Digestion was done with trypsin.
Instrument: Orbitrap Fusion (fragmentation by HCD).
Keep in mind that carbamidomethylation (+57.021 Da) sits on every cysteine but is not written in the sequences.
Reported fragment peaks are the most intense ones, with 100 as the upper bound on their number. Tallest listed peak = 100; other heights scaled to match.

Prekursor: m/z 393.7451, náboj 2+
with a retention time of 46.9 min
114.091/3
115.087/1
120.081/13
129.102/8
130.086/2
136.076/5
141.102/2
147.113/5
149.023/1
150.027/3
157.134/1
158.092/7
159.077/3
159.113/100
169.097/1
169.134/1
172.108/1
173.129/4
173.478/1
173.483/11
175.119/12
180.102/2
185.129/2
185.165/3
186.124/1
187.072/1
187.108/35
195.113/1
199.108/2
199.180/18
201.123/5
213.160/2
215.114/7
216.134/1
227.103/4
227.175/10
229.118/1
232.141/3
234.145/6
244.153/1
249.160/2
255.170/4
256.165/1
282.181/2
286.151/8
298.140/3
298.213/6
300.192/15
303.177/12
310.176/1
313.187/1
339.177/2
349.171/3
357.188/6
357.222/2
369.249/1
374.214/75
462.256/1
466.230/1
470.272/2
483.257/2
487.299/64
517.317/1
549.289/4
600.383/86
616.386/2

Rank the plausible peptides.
{"SVLLAAGR": 0.99}

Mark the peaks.
int(LA-CO) 157.134, y1-NH3 158.092, a2 159.113, b2-H2O 169.097, y1 175.119, int(LA) 185.129, int(VL-CO) 185.165, b2 187.108, int(LL-CO) 199.180, int(VL) 213.160, y2-NH3 215.114, int(LL) 227.175, y2 232.141, y5^2 244.153, int(LAA) 256.165, b3-H2O 282.181, y3-NH3 286.151, int(LLA) 298.213, b3 300.192, y3 303.177, int(LAAG) 313.187, y4-NH3 357.188, int(LLAA) 369.249, y4 374.214, y5-NH3 470.272, y5 487.299, y6 600.383

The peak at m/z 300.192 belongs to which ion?
m/z 300.192 is identified as b3, representing the first 3 residues (SVL), charge 1+.